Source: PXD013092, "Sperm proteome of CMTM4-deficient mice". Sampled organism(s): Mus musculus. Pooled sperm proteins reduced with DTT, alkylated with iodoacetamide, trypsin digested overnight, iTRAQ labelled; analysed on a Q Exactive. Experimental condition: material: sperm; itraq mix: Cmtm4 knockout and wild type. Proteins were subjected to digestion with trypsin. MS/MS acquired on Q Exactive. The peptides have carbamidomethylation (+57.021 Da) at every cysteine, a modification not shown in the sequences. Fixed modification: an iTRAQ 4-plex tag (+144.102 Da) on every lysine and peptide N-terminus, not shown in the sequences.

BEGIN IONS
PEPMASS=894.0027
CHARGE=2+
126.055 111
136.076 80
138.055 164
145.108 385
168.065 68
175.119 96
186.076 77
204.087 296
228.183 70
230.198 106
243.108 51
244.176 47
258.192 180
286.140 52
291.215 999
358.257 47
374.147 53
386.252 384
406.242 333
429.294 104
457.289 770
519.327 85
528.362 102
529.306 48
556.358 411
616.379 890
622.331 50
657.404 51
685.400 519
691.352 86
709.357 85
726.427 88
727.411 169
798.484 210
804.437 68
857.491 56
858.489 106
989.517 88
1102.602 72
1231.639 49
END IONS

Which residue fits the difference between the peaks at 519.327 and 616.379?
The step is 97.052; proline (P) has residue mass 97.053 and matches it.

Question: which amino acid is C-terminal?
K = lysine.

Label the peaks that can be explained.
145.11 = cleaved tag, 230.20 = a1, 243.11 = int. NQ, 258.19 = b1, 291.22 = y1, 358.26 = a2, 374.15 = int. MNQ, 386.25 = b2, 406.24 = y2, 429.29 = a3, 457.29 = b3, 519.33 = y3, 528.36 = a4, 556.36 = b4, 616.38 = y4, 657.40 = a5, 685.40 = b5, 726.43 = y5-H2O, 727.41 = y5-NH3, 798.48 = b6, 989.52 = y7, 1102.60 = y8, 1231.64 = y9

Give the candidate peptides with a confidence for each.
1. LQAVELMNQPLDK - almost certain

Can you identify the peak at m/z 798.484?
Ion b6 is the peak at m/z 798.484: the first 6 residues (LQAVEL), charge 1+.

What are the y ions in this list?
y1, y2, y3, y4, y7, y8 and y9.